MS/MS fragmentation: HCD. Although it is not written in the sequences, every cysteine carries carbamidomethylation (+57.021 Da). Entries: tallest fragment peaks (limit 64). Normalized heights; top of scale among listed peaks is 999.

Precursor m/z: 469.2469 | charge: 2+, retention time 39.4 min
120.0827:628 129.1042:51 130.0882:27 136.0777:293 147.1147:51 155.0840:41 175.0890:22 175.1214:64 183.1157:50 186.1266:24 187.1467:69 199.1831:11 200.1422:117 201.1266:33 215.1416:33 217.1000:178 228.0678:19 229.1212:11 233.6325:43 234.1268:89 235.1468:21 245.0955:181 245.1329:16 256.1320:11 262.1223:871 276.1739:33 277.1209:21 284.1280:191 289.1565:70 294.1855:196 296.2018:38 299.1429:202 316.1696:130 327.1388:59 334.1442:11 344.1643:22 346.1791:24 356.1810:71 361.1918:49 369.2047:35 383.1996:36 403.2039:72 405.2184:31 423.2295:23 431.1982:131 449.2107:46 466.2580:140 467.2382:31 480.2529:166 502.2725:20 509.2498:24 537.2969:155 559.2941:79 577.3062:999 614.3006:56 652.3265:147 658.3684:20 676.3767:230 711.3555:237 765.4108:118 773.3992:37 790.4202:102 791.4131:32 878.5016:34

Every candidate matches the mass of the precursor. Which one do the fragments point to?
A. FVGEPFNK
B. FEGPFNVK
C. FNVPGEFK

Answer: C, FNVPGEFK. Match counts for b and y ions: 3 for A, 5 for B and 10 for C.

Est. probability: 0.99
Peak labels: 120.08 -> immonium F | 129.10 -> y1-18 | 130.09 -> y1-17 | 147.11 -> y1 | 155.08 -> int PG | 234.13 -> a2 | 245.10 -> b2-17 | 262.12 -> b2 | 276.17 -> y2-18 | 277.12 -> int EF | 284.13 -> int PGE | 289.16 -> y5(2+) | 294.19 -> y2 | 334.14 -> int GEF | 344.16 -> b3-17 | 361.19 -> b3 | 383.20 -> int VPGE | 405.22 -> y3-18 | 423.23 -> y3 | 431.20 -> int PGEF | 480.25 -> y4 | 559.29 -> y5-18 | 577.31 -> y5 | 658.37 -> y6-18 | 676.38 -> y6 | 773.40 -> y7-17 | 790.42 -> y7